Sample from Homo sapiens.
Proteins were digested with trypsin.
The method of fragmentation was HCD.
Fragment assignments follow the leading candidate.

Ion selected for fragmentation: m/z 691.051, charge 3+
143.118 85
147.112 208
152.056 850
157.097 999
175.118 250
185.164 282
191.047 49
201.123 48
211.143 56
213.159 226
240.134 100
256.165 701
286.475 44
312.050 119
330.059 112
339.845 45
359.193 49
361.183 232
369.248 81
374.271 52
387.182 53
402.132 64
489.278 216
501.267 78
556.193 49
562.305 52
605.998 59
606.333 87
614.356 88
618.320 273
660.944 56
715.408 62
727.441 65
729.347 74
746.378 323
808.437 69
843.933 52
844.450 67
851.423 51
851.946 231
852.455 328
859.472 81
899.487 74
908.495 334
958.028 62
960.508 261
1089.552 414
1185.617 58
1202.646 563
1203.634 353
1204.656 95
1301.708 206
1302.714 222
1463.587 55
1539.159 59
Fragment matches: 157.10 = b1+ | 175.12 = y1+ | 185.16 = internal VL-CO | 201.12 = internal LS | 213.16 = internal VL | 256.17 = b2+ | 361.18 = y3+ | 369.25 = b3+ | 489.28 = y4+ | 606.00 = y16+++ | 606.33 = y16+++ isotope | 618.32 = y5+ | 715.41 = y12++ | 729.35 = y6-NH3+ | 746.38 = y6+ | 808.44 = y14++ | 851.95 = y15++ | 852.46 = y15++ isotope | 859.47 = y7+ | 899.49 = y16-H2O++ | 908.50 = y16++ | 958.03 = y17++ | 960.51 = y8+ | 1089.55 = y9+ | 1185.62 = y10-NH3+ | 1202.65 = y10+ | 1301.71 = y11+ | 1302.71 = y11+ isotope
Peptide call: (+43.01)-LVLSGEKVLETLQEKGER
Estimated confidence: 0.99
Also possible: none
PTMs: carbamylation on the N-terminus | Chemical formula: C89H155N25O31 | Theoretical neutral mass: 2070.1321 Da | Organism: Homo sapiens | Observed mass: 2070.131 Da